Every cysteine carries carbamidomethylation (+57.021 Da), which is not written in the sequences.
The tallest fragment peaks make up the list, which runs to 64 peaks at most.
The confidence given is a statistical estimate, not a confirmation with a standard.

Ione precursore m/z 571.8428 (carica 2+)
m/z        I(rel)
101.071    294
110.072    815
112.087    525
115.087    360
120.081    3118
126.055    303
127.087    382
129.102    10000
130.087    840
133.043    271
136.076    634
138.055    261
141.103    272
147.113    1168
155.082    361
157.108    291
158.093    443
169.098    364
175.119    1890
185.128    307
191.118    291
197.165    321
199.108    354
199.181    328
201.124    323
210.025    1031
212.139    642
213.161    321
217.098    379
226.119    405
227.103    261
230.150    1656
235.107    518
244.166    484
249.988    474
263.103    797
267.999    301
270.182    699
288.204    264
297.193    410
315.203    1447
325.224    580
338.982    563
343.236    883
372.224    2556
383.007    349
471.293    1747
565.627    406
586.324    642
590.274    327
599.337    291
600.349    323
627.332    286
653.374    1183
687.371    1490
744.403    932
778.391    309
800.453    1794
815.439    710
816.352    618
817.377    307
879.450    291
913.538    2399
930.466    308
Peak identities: y1 +K = 147.113, y3 +PA = 315.203, y4 +G = 372.224, y5 +V = 471.293, y6 +D = 586.324, y7 +T = 687.371, y8 +L = 800.453, y9 +L = 913.538, b2 +TK = 230.150, b3 +L = 343.236, y1-H2O = 129.102, y1-NH3 = 130.087, y2-NH3 = 201.124, y3-H2O = 297.193, b2-H2O = 212.139, b3-H2O = 325.224, b5-H2O 2+ = 270.182, GPA internal = 226.119
ID: TKLLTDVGPAK [99%]
Modified residues: none | Molecular formula: C51H91N13O16 | Calculated monoisotopic mass: 1141.6707 Da | Precursor error: +0.3 ppm | Matched intensity: 55% | Bonds covered: 8 of 10 | From protein: Cilia- and flagella-associated protein 52 (CFAP52, Q8N1V2) | Location: 236-246 | Organism: Homo sapiens | Residues whose order the peaks leave open: T1-K2, P9-A10

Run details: The sample under study is from Homo sapiens. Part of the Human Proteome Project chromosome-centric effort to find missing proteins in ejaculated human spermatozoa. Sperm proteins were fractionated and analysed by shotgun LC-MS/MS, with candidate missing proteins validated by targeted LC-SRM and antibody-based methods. Experimental condition: material: ejaculated spermatozoa. Proteins were subjected to digestion with trypsin. Fragment ions were generated by HCD.